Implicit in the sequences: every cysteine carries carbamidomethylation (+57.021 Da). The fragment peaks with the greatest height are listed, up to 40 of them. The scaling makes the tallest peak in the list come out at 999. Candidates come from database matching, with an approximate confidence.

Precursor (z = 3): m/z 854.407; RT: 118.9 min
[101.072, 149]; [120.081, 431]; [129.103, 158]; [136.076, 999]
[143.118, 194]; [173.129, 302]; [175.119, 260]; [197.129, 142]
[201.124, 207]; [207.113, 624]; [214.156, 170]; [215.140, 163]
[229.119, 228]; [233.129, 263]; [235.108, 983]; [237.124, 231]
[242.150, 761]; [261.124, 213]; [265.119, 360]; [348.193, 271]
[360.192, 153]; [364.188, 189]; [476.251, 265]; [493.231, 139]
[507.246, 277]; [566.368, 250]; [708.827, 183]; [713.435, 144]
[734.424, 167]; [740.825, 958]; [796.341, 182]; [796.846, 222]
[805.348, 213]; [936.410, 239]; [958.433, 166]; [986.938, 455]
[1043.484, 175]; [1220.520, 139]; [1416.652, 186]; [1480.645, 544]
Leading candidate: AYIQITYVEPYFDTYEM[Oxidation]KDR (99%)
Modifications: oxidation on M17 | Intensity explained: 87% | Bonds covered: 10 of 19
Fragment ions: y1 +R at 175.119; y7 at 958.433; y9 +FD at 1220.520; y11 +PY at 1480.645; y11++ at 740.825; y12++ +E at 805.348; y14++ +YV at 936.410; y15++ +T at 986.938; y16++ +I at 1043.484; b2 +AY at 235.108; b3 +I at 348.193; b4 +Q at 476.251; y11-CH4SO at 1416.652; y11-CH4SO++ at 708.827; y12-H2O++ at 796.341; a2 at 207.113; internal-IT-H2O at 197.129; internal-VE-CO at 201.124; internal-IQ-CO at 214.156; internal-IT at 215.140; internal-VE at 229.119; internal-PY-CO at 233.129; internal-TY-CO at 237.124; internal-IQ at 242.150; internal-PY at 261.124; internal-TY at 265.119; internal-TYV at 364.188; internal-TYVE at 493.231; imm(Q) at 101.072; imm(F) at 120.081; imm(Y) at 136.076; y12-H2O++ isotope at 796.846

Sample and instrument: The sample was sourced from Homo sapiens. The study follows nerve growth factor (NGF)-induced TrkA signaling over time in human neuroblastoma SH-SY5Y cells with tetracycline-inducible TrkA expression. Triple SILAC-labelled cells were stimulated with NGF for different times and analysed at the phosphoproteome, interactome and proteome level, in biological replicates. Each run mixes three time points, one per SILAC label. Sample details: strain: SH-SY5Y; material: cells; genotype: tetracycline-inducible TrkA expression, induced; treatment: NGF, unstimulated control (SILAC mix); method: Q Exactive, triple SILAC labelling; extract: TrkA interactome pull-down; silac time points: 0, 5, 10 min. Digest: trypsin. The peptide ions were fragmented by HCD.